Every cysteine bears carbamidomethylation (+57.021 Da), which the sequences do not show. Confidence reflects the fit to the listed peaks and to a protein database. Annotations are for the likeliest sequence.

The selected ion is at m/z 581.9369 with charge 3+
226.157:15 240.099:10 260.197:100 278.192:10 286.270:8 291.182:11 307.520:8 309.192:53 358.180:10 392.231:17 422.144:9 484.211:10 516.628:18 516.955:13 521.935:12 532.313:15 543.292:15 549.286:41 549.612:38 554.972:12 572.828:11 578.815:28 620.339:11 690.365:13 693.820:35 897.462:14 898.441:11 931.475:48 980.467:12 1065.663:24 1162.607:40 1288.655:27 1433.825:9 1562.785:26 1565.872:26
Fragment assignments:
  260.197 y2
  309.192 b3-H3PO4
  931.475 y9
  693.820 b13-H3PO4++
  578.815 y11++
  1562.785 y14
  226.157 internal PK
  690.365 y6
  620.339 y12-H3PO4++
  358.180 b6-H3PO4++
  484.211 b8++
Leading candidate: T[Phospho]PKT[Phospho]PKGPSSVEDIK (0.99)
Modifications: phosphorylation on T1 and phosphorylation on T4
Chemical formula: C69H120N18O30P2
Protein: Nucleophosmin (NPM1, P06748)
Protein positions: 234-248
Protein's organism: Homo sapiens
Neutral mass: 1742.789 Da

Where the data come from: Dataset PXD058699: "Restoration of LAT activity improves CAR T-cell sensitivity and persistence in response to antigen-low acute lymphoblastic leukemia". Taxonomy: Homo sapiens. The peptides result from digestion with trypsin. MS/MS acquired on Q Exactive HF-X. These are deconvoluted peaks, so an ion of higher charge, the precursor included, can appear at its 1+ m/z.